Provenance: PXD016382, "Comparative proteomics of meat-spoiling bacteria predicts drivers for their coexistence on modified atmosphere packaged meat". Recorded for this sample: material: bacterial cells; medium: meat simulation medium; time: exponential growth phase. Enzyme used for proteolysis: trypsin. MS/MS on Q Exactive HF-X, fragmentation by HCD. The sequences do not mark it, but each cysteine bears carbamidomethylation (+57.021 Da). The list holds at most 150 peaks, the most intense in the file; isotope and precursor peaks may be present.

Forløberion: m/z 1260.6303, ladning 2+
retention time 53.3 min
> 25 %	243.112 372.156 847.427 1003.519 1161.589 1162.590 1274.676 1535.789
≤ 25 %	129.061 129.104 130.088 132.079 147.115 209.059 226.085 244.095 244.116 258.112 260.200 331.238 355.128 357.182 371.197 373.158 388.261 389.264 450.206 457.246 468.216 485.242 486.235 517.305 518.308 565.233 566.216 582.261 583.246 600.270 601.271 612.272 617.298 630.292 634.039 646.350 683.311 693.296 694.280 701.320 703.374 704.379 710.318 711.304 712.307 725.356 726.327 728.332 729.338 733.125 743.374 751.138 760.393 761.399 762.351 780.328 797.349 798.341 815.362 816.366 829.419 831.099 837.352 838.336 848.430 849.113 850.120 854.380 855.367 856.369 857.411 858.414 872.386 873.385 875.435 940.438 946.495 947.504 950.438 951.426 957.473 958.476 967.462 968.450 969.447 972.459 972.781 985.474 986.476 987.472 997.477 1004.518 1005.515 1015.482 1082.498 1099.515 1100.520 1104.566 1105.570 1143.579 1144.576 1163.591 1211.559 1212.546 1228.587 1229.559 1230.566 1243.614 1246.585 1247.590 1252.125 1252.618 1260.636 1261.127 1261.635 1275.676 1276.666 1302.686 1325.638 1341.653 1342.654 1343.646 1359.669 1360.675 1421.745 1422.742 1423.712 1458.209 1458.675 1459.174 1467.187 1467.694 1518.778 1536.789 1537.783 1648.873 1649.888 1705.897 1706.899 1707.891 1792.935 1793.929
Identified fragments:
| m/z | ion |
|---|---|
| 147.115 | y1+ |
| 260.200 | y2+ |
| 331.238 | y3+ |
| 388.261 | y4+ |
| 517.305 | y5+ |
| 646.350 | y6+ |
| 703.374 | y7+ |
| 760.393 | y8+ |
| 847.427 | y9+ |
| 946.495 | y10+ |
| 1003.519 | y11+ |
| 1104.566 | y12+ |
| 1161.589 | y13+ |
| 1274.676 | y14+ |
| 1421.745 | y15+ |
| 1535.789 | y16+ |
| 1648.873 | y17+ |
| 1705.897 | y18+ |
| 1792.935 | y19+ |
| 243.112 | b2+ |
| 372.156 | b3+ |
| 485.242 | b4+ |
| 600.270 | b5+ |
| 728.332 | b6+ |
| 815.362 | b7+ |
| 872.386 | b8+ |
| 985.474 | b9+ |
| 1099.515 | b10+ |
| 1246.585 | b11+ |
| 1359.669 | b12+ |
| 129.104 | y1-H2O+ |
| 130.088 | y1-NH3+ |
| 743.374 | y8-NH3+ |
| 829.419 | y9-H2O+ |
| 1143.579 | y13-H2O+ |
| 226.085 | b2-NH3+ |
| 355.128 | b3-NH3+ |
| 468.216 | b4-NH3+ |
| 582.261 | b5-H2O+ |
| 583.246 | b5-NH3+ |
| 710.318 | b6-H2O+ |
| 711.304 | b6-NH3+ |
| 797.349 | b7-H2O+ |
| 798.341 | b7-NH3+ |
| 854.380 | b8-H2O+ |
| 855.367 | b8-NH3+ |
| 967.462 | b9-H2O+ |
| 968.450 | b9-NH3+ |
| 1082.498 | b10-NH3+ |
| 1229.559 | b11-NH3+ |
| 1341.653 | b12-H2O+ |
| 1342.654 | b12-NH3+ |
| 457.246 | a4+ |
| 957.473 | a9+ |
| 1260.636 | prec++ |
| 244.095 | internal-DQ |
| 258.112 | internal-QE |
| 357.182 | internal-LDQ |
| 371.197 | internal-QEL |
| 244.116 | b2+ iso1 |
| 373.158 | b3+ iso1 |
| 389.264 | y4+ iso1 |
| 518.308 | y5+ iso1 |
| 601.271 | b5+ iso1 |
| 704.379 | y7+ iso1 |
| 712.307 | b6-NH3+ iso1 |
| 729.338 | b6+ iso1 |
| 761.399 | y8+ iso1 |
| 816.366 | b7+ iso1 |
| 848.430 | y9+ iso1 |
| 856.369 | b8-NH3+ iso1 |
| 873.385 | b8+ iso1 |
| 947.504 | y10+ iso1 |
| 958.476 | a9+ iso1 |
| 969.447 | b9-NH3+ iso1 |
| 986.476 | b9+ iso1 |
| 987.472 | b9+ iso2 |
| 1004.518 | y11+ iso1 |
| 1005.515 | y11+ iso2 |
| 1100.520 | b10+ iso1 |
| 1105.570 | y12+ iso1 |
| 1144.576 | y13-H2O+ iso1 |
| 1162.590 | y13+ iso1 |
| 1163.591 | y13+ iso2 |
| 1230.566 | b11-NH3+ iso1 |
| 1247.590 | b11+ iso1 |
| 1261.127 | prec++ iso1 |
| 1261.635 | prec++ iso2 |
| 1275.676 | y14+ iso1 |
| 1343.646 | b12-NH3+ iso1 |
| 1360.675 | b12+ iso1 |
| 1422.742 | y15+ iso1 |
| 1536.789 | y16+ iso1 |
| 1537.783 | y16+ iso2 |
| 1649.888 | y17+ iso1 |
| 1706.899 | y18+ iso1 |
| 1707.891 | y18+ iso2 |
| 1793.929 | y19+ iso1 |
Peptide matches:
1) NQELDQSGINFIGTGVSGGEEGALK (very high, 99%)
Error: +12.7 ppm; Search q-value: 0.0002; Protein: 6-phosphogluconate dehydrogenase, decarboxylating (gndA, A0AAW9K7Q2); Order taken from the database: N1-Q2